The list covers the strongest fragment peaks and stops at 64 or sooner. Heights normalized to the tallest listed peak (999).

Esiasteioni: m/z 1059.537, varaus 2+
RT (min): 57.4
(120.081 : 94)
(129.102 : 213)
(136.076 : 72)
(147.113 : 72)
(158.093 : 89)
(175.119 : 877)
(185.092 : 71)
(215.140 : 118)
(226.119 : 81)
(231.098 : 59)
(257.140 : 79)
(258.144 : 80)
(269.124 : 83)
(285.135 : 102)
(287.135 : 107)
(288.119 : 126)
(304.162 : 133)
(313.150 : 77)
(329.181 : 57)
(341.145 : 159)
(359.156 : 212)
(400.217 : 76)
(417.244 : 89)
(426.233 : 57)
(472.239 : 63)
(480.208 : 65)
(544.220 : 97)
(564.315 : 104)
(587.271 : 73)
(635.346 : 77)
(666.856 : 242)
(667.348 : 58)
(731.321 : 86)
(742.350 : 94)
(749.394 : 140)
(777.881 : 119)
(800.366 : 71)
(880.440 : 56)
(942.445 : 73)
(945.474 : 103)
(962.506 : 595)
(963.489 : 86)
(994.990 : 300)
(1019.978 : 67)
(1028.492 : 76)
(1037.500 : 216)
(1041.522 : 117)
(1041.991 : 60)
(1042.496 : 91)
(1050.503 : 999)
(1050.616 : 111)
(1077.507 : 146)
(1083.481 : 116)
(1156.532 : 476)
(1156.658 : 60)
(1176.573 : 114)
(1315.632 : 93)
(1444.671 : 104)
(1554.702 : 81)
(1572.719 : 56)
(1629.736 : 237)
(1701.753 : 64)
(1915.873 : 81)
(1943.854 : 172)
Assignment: ETGAIGQERVDNVNAFIER
Estimated probability: 0.99
Mods: none
Monoisotopic mass: 2117.0501 Da
Share of listed intensity explained: 40%
Protein match: Spectrin beta chain, erythrocytic (SPTB, P11277)
Interpreted peaks:
(120.081 : 94) immonium F
(129.102 : 213) unknown
(136.076 : 72) unknown
(147.113 : 72) unknown
(158.093 : 89) y1-NH3
(175.119 : 877) y1
(185.092 : 71) unknown
(215.140 : 118) unknown
(226.119 : 81) unknown
(231.098 : 59) b2
(257.140 : 79) unknown
(258.144 : 80) unknown
(269.124 : 83) unknown
(285.135 : 102) unknown
(287.135 : 107) y2-NH3
(288.119 : 126) b3
(304.162 : 133) y2
(313.150 : 77) unknown
(329.181 : 57) unknown
(341.145 : 159) b4-H2O
(359.156 : 212) b4
(400.217 : 76) y3-NH3
(417.244 : 89) y3
(426.233 : 57) unknown
(472.239 : 63) b5
(480.208 : 65) unknown
(544.220 : 97) unknown
(564.315 : 104) y4
(587.271 : 73) unknown
(635.346 : 77) y5
(666.856 : 242) y11++
(667.348 : 58) unknown
(731.321 : 86) unknown
(742.350 : 94) b14++
(749.394 : 140) y6
(777.881 : 119) b15++
(800.366 : 71) unknown
(880.440 : 56) unknown
(942.445 : 73) unknown
(945.474 : 103) y8-NH3
(962.506 : 595) y8
(963.489 : 86) unknown
(994.990 : 300) unknown
(1019.978 : 67) unknown
(1028.492 : 76) unknown
(1037.500 : 216) unknown
(1041.522 : 117) b10
(1041.991 : 60) unknown
(1042.496 : 91) unknown
(1050.503 : 999) unknown
(1050.616 : 111) unknown
(1077.507 : 146) unknown
(1083.481 : 116) unknown
(1156.532 : 476) unknown
(1156.658 : 60) unknown
(1176.573 : 114) unknown
(1315.632 : 93) unknown
(1444.671 : 104) unknown
(1554.702 : 81) unknown
(1572.719 : 56) unknown
(1629.736 : 237) unknown
(1701.753 : 64) unknown
(1915.873 : 81) unknown
(1943.854 : 172) unknown

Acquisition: Source organism: Homo sapiens. The sample: clinical group: histologically normal; time: fetal; material: liver; extract: basic reversed-phase peptide fractionation; method: basic reversed-phase fractionation, LTQ Orbitrap Elite; fraction: 30. Digestion: trypsin. Peptide fragmentation: HCD.